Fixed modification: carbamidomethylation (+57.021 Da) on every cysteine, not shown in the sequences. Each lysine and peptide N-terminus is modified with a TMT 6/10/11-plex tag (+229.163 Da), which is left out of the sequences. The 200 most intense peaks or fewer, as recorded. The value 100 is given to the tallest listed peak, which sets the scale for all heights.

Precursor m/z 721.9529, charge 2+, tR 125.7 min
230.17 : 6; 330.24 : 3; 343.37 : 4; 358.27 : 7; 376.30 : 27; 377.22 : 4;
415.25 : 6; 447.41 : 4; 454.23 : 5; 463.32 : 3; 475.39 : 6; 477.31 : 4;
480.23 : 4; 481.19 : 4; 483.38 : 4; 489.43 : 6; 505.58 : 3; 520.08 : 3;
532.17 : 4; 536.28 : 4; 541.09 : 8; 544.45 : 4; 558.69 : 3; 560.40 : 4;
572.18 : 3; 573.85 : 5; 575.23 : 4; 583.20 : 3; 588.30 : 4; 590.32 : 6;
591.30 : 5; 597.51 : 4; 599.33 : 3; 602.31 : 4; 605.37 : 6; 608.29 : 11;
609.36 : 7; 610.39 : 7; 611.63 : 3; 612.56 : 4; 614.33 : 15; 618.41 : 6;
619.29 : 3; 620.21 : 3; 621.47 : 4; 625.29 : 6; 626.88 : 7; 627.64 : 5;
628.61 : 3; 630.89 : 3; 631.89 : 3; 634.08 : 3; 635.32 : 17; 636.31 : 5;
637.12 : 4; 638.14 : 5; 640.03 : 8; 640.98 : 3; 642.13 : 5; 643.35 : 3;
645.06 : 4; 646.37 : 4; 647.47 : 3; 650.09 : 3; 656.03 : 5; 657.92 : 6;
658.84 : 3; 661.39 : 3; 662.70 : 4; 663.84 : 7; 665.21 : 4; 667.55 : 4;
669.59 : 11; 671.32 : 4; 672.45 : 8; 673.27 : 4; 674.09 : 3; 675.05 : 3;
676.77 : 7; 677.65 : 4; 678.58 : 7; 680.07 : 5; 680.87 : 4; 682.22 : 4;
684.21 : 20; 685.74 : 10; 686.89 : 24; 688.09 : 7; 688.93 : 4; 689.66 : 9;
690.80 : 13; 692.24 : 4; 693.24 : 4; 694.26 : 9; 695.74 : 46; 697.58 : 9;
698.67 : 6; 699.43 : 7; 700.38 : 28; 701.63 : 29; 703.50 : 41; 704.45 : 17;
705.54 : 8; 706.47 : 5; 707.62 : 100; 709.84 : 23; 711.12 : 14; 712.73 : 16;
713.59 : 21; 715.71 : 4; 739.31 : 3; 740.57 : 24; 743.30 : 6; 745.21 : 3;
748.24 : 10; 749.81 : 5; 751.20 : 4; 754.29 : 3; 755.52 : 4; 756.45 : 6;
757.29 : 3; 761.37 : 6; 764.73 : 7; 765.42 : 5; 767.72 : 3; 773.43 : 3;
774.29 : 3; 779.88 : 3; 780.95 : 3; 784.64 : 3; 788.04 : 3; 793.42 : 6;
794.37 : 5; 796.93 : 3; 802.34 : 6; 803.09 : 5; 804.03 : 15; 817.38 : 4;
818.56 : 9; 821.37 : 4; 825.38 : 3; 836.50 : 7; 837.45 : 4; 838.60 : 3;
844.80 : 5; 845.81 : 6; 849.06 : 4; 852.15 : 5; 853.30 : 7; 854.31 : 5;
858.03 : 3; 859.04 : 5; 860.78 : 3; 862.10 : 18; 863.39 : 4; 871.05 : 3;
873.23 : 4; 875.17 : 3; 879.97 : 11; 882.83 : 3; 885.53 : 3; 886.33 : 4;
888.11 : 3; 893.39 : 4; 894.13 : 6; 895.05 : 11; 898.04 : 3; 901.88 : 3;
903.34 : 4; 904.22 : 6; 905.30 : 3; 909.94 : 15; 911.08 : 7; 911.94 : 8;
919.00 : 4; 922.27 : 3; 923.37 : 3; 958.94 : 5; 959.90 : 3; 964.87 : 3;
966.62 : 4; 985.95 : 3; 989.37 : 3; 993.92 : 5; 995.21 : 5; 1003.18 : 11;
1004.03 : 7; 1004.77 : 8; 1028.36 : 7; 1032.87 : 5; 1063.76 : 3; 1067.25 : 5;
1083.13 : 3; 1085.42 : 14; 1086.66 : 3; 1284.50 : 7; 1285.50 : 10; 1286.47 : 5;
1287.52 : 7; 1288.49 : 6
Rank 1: QGPLDLTLK (prob. 0.99)
Formula: C60[13C]8H117N13[15N]2O18
Precursor mass error: +0.2 ppm
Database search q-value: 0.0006
Protein's organism: Homo sapiens
Neutral mass: 1441.891 Da
Ion assignments: 376.30 y1, 377.22 y1 isotope, 415.25 b2, 489.43 y2, 608.29 b4-NH3, 703.50 y4, 704.45 y4 isotope, 740.57 b5, 818.56 y5

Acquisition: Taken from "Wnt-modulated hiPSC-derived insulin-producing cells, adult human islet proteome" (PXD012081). Taxonomy: Homo sapiens. Recorded for this sample: run type: fraction series; material: hiPSC-derived pancreatic endocrine cells and adult pancreatic islets (mixed in TMT pool); extract: basic pH reversed-phase peptide fraction. The peptides come from proteins digested with trypsin. Fragment spectra were generated by CID and measured on Orbitrap Fusion. Expect fragment mass errors of up to 0.5 m/z.